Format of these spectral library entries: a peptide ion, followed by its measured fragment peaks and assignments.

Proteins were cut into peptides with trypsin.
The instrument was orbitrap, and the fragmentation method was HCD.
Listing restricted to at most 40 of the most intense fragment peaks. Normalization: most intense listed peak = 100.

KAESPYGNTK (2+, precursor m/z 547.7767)
<peaks>
* 101.107	6 [a1]
* 110.071	11
* 129.103	100 [y1-H2O]
* 130.086	39 [y1-NH3]
* 136.076	23 [Imm-Y]
* 147.113	65 [y1]
* 175.119	44
* 201.124	5
* 234.146	5
* 244.166	6
* 248.162	7 [y2]
* 260.197	15
* 288.121	6 [internal AES]
* 316.645	11
* 331.235	7
* 351.167	6
* 383.164	10
* 418.303	6
* 419.228	8 [y4]
* 432.188	5 [internal PYGN]
* 485.244	6
* 503.252	7
* 512.311	7
* 516.279	37
* 529.342	11
* 530.323	12
* 531.211	8
* 539.766	5
* 679.344	15 [y6]
* 701.323	38
* 741.367	6
* 765.321	29
* 766.303	7
* 772.359	21
* 836.358	16
* 857.450	15
* 885.445	9
* 895.422	6 [y8]
* 921.445	8
* 966.460	10 [y9]
</peaks>
Estimated confidence: almost certain

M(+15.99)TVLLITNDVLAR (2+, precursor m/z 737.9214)
<peaks>
* 112.076	7
* 120.081	24
* 129.067	8
* 129.103	15
* 136.076	23
* 157.098	14
* 159.093	8
* 175.120	32 [y1]
* 183.114	7
* 185.093	12 [b2-CH4SO]
* 199.109	7
* 199.182	8 [internal LL-CO]
* 212.104	9
* 213.161	9 [internal VL]
* 221.096	26 [a2]
* 227.104	10
* 227.176	9 [internal LL]
* 231.081	25 [b2-H2O]
* 238.120	8
* 249.092	100 [b2]
* 266.151	12
* 284.162	11 [b3-CH4SO]
* 302.155	16
* 304.134	20
* 320.165	17 [a3]
* 330.150	28 [b3-H2O]
* 331.127	9 [internal TND]
* 348.161	73 [b3]
* 359.242	7 [y3]
* 409.210	7
* 438.204	10
* 458.311	31 [y4]
* 461.245	20 [b4]
* 687.382	14 [y6]
* 788.431	69 [y7]
* 901.515	85 [y8]
* 1014.601	84 [y9]
* 1109.526	12
* 1127.685	85 [y10]
* 1226.753	25 [y11]
</peaks>
Estimated confidence: almost certain

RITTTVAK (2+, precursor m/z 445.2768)
<peaks>
* 102.055	19
* 110.072	8
* 129.103	100 [y1-H2O]
* 130.087	64 [y1-NH3]
* 136.076	13
* 147.113	98 [y1]
* 149.046	8
* 167.056	13
* 175.120	7
* 181.062	10
* 199.072	8
* 200.140	20 [y2-H2O]
* 201.124	10 [y2-NH3]
* 203.067	7
* 209.057	7
* 218.151	98 [y2]
* 226.083	19
* 244.094	7
* 269.162	7
* 323.100	10
* 333.178	18
* 340.126	12
* 359.030	52
* 391.162	17
* 420.211	39
* 454.279	10 [b4-H2O]
* 472.289	14 [b4]
* 529.310	17
* 533.296	11
* 545.343	17 [a5]
* 555.328	24 [b5-H2O]
* 573.338	80 [b5]
* 600.390	6
* 628.380	11
* 644.412	63 [a6]
* 647.340	10
* 672.408	51 [b6]
* 715.449	36 [a7]
* 743.445	23 [b7]
* 761.464	8
</peaks>
Estimated confidence: almost certain

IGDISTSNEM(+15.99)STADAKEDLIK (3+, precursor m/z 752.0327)
<peaks>
* 110.072	12
* 120.081	12
* 126.056	15
* 129.103	56 [y1-H2O]
* 130.087	22 [y1-NH3]
* 136.076	22
* 138.056	23
* 143.118	8 [a2]
* 147.114	44 [y1]
* 159.092	12
* 171.077	10 [internal ST-H2O]
* 171.114	23 [b2]
* 173.129	9 [internal IS-CO]
* 175.120	11
* 189.088	10 [internal ST]
* 201.125	49 [internal IS]
* 202.083	8 [internal SN]
* 204.088	15
* 229.120	8 [internal DI]
* 230.129	9
* 244.094	10 [internal NE]
* 258.127	24
* 260.198	17 [y2]
* 286.141	100 [b3]
* 355.161	8 [internal KED-H2O]
* 371.233	15
* 373.173	10 [internal KED]
* 617.349	9 [y5]
* 688.369	8
* 743.354	7
* 745.451	8 [y6]
* 816.500	14
* 931.529	10
* 1002.549	16 [y9]
* 1060.476	7
* 1103.611	8 [y10]
* 1130.573	19
* 1190.635	22 [y11]
* 1273.670	10 [y12-CH4SO]
* 1337.662	8 [y12]
</peaks>
Estimated confidence: almost certain